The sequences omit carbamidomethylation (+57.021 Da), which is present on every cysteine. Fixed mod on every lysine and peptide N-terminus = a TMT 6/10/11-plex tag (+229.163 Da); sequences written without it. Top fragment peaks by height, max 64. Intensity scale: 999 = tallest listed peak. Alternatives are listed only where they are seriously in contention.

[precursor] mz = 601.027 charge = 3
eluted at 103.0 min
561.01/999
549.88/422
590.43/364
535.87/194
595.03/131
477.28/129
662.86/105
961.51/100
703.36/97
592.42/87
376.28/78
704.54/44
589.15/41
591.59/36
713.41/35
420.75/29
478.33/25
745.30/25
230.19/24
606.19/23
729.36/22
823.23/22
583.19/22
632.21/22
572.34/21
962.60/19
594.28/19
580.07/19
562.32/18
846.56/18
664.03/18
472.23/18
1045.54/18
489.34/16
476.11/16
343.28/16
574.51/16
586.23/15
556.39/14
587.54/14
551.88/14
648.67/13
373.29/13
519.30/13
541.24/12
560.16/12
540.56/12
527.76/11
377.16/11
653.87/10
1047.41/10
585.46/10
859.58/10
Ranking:
- SAMILTDHILTK - 0.99
Modifications: only the fixed ones | Chemical formula: C75[13C]8H143N17[15N]2O22S | Matched intensity: 48% | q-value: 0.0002 | Source protein: Uncharacterized protein (PAPYR_690, A0ABQ8UW39) | Residues: 63-74 | Taxon: Paratrimastix pyriformis | Precursor neutral mass: 1800.059 Da | Order taken from the database: S1-I4, T6-D7
Assignments:
561.01/999 "n/a"
549.88/422 "b8 2+"
590.43/364 "y3"
535.87/194 "n/a"
595.03/131 "parent-H2O 3+"
477.28/129 "y2"
662.86/105 "b10 2+"
961.51/100 "b7"
703.36/97 "y4"
592.42/87 "n/a"
376.28/78 "y1"
704.54/44 "y4 13C"
589.15/41 "n/a"
591.59/36 "y3 13C"
713.41/35 "b11 2+"
420.75/29 "y5 2+"
478.33/25 "n/a"
745.30/25 "b5"
230.19/24 "n/a"
606.19/23 "b9 2+"
729.36/22 "n/a"
823.23/22 "n/a"
583.19/22 "n/a"
632.21/22 "b4"
572.34/21 "y3-H2O"
962.60/19 "b7 13C"
594.28/19 "n/a"
580.07/19 "n/a"
562.32/18 "n/a"
846.56/18 "n/a"
664.03/18 "n/a"
472.23/18 "n/a"
1045.54/18 "n/a"
489.34/16 "n/a"
476.11/16 "n/a"
343.28/16 "n/a"
574.51/16 "n/a"
586.23/15 "n/a"
556.39/14 "n/a"
587.54/14 "n/a"
551.88/14 "n/a"
648.67/13 "n/a"
373.29/13 "n/a"
519.30/13 "n/a"
541.24/12 "n/a"
560.16/12 "n/a"
540.56/12 "n/a"
527.76/11 "n/a"
377.16/11 "y1 13C"
653.87/10 "n/a"
1047.41/10 "n/a"
585.46/10 "n/a"
859.58/10 "n/a"

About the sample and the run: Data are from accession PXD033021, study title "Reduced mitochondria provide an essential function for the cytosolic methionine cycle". Organism(s): Paratrimastix pyriformis. Sample conditions: material: cells; tmt channels: differential centrifugation subcellular fractions (LOPIT). Protease for the digest: trypsin. Measured on Orbitrap Fusion (CID). Fragments were measured at unit resolution, so match them within 0.5 m/z.